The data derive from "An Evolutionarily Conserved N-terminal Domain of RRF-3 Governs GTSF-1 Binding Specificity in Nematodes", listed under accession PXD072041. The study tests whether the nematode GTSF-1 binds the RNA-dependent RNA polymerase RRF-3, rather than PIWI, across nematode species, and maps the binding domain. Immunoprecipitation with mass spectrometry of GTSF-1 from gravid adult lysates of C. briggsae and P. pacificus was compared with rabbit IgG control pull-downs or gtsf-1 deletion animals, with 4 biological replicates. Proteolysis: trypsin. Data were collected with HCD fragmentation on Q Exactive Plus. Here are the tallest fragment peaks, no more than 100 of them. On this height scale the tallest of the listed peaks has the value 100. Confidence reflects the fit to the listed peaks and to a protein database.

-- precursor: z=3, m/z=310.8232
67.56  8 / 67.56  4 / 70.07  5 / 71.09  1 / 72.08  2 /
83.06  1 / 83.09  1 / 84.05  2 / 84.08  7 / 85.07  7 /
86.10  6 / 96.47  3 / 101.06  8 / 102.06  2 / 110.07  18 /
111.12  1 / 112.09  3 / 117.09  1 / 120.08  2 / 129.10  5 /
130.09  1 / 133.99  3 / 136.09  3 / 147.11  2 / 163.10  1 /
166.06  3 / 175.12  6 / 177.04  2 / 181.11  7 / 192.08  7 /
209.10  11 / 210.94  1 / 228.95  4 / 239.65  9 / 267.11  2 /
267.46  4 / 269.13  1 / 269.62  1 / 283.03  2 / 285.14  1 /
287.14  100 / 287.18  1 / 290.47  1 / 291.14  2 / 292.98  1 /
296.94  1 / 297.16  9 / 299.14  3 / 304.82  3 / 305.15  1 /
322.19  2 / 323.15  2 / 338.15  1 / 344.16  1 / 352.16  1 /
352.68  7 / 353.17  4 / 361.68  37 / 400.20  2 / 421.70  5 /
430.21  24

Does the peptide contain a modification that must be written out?
None to report.

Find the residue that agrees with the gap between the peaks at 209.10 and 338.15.
Delta = 129.05; match: glutamate (E) (residue mass 129.04).

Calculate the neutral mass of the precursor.
Taking the proton mass 1.00728 off the m/z and then multiplying by 3 gives 929.448 Da.

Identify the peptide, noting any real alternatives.
AHEDRFR
Chance of being right: 0.99

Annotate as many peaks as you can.
imm. E-H2O 84.05; imm. E 102.06; imm. H 110.07; imm. R-NH3 112.09; imm. F 120.08; y1 175.12; a2 181.11; b2 209.10; y3^2 239.65; y6^3 287.14; y4^2 297.16; prec-H2O^3 304.82; prec-NH3^3 305.15; y2 322.19; b3 338.15; y5-H2O^2 352.68; y5-NH3^2 353.17; y5^2 361.68; y6-NH3^2 421.70; y6^2 430.21